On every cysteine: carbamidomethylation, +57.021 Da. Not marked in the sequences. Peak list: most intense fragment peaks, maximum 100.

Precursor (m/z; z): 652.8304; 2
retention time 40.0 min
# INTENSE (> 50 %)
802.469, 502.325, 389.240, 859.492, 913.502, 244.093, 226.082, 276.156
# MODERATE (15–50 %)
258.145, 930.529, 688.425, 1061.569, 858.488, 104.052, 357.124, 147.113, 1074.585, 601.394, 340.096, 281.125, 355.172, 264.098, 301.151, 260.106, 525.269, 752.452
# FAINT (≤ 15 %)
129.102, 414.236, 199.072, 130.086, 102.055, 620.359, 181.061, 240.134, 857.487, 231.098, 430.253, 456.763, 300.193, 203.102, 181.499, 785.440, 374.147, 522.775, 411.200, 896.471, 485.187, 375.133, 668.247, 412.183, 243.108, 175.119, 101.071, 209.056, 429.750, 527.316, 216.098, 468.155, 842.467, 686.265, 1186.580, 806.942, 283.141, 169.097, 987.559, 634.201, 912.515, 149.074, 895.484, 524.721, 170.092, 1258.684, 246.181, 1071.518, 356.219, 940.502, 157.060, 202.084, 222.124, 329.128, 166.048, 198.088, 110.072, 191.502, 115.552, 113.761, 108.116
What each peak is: 147.11 (y1) | 276.16 (y2) | 389.24 (y3) | 502.33 (y4) | 601.39 (y5) | 688.43 (y6) | 802.47 (y7) | 930.53 (y8) | 1061.57 (y9) | 244.09 (b2) | 375.13 (b3) | 129.10 (y1-H2O) | 130.09 (y1-NH3) | 258.15 (y2-H2O) | 785.44 (y7-NH3) | 912.52 (y8-H2O) | 913.50 (y8-NH3) | 456.76 (y8-H2O++) | 522.78 (y9-NH3++) | 226.08 (b2-H2O) | 357.12 (b3-H2O) | 485.19 (b4-H2O) | 102.06 (a1) | 216.10 (a2) | 202.08 (internal NS) | 243.11 (internal QN) | 260.11 (internal MQ) | 283.14 (internal NSV-H2O) | 300.19 (internal SVL) | 301.15 (internal NSV) | 356.22 (internal LIE) | 414.24 (internal NSVL) | 101.07 (Imm-Q) | 104.05 (Imm-M)
Possible peptides:
1. ENMQNSVLIEK	0.99
Chemical formula: C54H93N15O20S | Share of listed intensity explained: 62% | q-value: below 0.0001 | From protein: Heat shock protein 75, putative (TGME49_292920, A0A125YFW3) | Position in protein: 490-500 | Residues the ladder does not order: E1-N2

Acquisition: The sample under study is from Toxoplasma gondii ME49. Sample details: strain: ME49; extract: in-gel tryptic digest. For digestion, trypsin was used. Recorded on Orbitrap Eclipse.